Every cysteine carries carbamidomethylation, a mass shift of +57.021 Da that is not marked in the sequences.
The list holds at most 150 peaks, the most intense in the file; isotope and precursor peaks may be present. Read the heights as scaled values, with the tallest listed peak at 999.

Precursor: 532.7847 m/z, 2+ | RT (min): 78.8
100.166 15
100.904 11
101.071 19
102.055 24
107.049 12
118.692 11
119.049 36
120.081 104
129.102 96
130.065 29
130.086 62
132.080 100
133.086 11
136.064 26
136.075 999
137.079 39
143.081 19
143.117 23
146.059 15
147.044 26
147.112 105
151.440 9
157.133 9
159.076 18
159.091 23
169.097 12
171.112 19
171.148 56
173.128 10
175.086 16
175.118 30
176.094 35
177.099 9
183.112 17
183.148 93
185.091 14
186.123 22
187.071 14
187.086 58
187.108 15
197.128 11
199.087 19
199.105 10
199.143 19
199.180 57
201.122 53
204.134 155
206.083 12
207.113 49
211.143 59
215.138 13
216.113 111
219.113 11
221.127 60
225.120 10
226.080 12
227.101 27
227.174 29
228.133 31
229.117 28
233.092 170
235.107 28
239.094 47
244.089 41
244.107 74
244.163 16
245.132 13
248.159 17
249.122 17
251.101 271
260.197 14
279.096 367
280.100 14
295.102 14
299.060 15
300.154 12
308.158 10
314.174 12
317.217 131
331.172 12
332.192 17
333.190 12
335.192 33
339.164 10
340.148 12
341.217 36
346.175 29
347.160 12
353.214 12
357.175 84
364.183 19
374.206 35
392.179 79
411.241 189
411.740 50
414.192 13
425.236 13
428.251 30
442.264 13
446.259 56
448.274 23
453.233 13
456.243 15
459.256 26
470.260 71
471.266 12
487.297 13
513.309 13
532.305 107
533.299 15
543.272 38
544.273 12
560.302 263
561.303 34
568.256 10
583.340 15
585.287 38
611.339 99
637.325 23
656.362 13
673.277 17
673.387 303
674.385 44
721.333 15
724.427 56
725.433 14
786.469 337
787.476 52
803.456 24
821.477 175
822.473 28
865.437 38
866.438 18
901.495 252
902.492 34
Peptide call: YDLLNELGK
Conf.: firm, 99%
Modified residues: none
Theoretical neutral mass: 1063.5550 Da
Precursor mass error: -0.1 ppm
Cleavages seen: 8 of 8
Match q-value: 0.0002
Protein match: non-specific serine/threonine protein kinase (Mp_7g18010, A0AAF6C0Y3)
Protein's organism: Marchantia polymorpha
Neutral mass: 1063.555 Da
Fragment matches:
m/z 136.075: imm Y
m/z 279.096: b2
m/z 786.469: y7
m/z 673.387: y6
m/z 251.101: a2
m/z 560.302: y5
m/z 901.495: y8
m/z 204.134: y2
m/z 317.217: y3
m/z 147.112: y1
m/z 129.102: y1-H2O
m/z 357.175: internal-LNE
m/z 392.179: b3
m/z 470.260: internal-LLNE
m/z 130.086: y1-NH3
m/z 199.180: internal-LL-CO
m/z 446.259: y4
m/z 201.122: internal-DL-CO
m/z 787.476: y7 iso1
m/z 674.385: y6 iso1
m/z 137.079: imm Y iso1
m/z 543.272: y5-NH3
m/z 341.217: internal-LLN
m/z 561.303: y5 iso1
m/z 902.492: y8 iso1
m/z 228.133: internal-LN
m/z 428.251: y4-H2O
m/z 227.174: internal-LL
m/z 229.117: internal-DL
m/z 102.055: imm E
m/z 143.117: internal-LG-CO
m/z 186.123: y2-H2O
m/z 171.112: internal-LG
m/z 364.183: a3
m/z 456.243: internal-DLLN
m/z 187.108: y2-NH3
m/z 280.100: b2 iso1
m/z 656.362: y6-NH3
m/z 471.266: internal-LLNE iso1
m/z 300.154: internal-ELG
m/z 544.273: y5-NH3 iso1
m/z 339.164: internal-LNE-H2O

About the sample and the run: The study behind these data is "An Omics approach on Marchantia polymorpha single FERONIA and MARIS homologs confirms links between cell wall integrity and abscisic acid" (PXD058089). The material is from Marchantia polymorpha. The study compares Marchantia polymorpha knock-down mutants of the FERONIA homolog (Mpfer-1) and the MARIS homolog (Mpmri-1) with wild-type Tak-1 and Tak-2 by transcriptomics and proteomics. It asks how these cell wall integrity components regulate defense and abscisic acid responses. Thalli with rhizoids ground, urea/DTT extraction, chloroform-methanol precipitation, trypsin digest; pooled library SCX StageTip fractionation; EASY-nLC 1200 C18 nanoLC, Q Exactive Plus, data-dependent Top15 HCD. Peptides were produced with trypsin as the protease. Instrument: Q Exactive Plus, HCD.